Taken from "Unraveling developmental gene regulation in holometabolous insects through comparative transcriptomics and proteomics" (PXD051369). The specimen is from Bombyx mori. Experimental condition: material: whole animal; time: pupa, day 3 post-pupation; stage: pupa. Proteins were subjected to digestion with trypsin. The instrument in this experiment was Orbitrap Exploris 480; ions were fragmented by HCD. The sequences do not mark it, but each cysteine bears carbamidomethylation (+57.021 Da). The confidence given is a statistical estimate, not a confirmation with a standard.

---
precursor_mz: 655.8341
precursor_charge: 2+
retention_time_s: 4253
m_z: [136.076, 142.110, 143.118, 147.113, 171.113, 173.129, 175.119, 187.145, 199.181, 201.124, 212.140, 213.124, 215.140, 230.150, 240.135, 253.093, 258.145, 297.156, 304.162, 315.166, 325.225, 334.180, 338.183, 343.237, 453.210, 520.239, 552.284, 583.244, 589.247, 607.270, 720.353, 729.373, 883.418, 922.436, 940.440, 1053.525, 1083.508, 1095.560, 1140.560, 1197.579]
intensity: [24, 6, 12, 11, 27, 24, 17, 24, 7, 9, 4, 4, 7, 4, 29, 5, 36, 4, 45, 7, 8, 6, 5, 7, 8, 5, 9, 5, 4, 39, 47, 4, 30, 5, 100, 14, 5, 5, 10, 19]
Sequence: LGSLGYLSTDER
Conf.: near certain, 99%
Chemical formula: C56H91N15O21
Precursor mass error: +1.7 ppm
Bond coverage: 10 of 11
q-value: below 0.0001
Source protein: Carboxylesterase (732947, Q1HQ05)
Protein positions: 169-180
Species: Bombyx mori
Annotated peaks: 175.119 y(1) | 304.162 y(2) | 520.239 y(4) | 607.270 y(5) | 720.353 y(6) | 883.418 y(7) | 940.440 y(8) | 1053.525 y(9) | 1140.560 y(10) | 1197.579 y(11) | 171.113 b(2) | 258.145 b(3) | 922.436 y(8)-H2O | 240.135 b(3)-H2O | 143.118 a(2) | 230.150 a(3) | 173.129 internal SL-CO | 201.124 internal SL | 315.166 internal GSLG | 136.076 immonium Y